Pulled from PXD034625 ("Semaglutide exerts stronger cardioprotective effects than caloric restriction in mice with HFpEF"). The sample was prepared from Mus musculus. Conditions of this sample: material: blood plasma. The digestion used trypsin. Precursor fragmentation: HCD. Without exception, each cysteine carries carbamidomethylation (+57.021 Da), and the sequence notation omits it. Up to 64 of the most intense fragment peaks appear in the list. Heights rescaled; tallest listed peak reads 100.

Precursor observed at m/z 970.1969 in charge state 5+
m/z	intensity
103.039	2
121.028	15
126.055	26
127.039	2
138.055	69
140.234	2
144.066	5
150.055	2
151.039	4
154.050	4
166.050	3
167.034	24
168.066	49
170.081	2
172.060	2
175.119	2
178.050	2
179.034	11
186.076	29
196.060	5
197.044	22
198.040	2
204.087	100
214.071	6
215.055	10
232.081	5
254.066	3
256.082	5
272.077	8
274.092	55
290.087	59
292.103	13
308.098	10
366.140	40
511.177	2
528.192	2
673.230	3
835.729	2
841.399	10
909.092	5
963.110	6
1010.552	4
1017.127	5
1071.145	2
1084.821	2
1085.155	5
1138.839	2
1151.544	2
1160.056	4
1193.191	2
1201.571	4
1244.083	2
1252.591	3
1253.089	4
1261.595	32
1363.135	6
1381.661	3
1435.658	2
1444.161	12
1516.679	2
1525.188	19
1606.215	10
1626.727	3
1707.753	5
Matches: not identified
Neutral mass: 4845.948 Da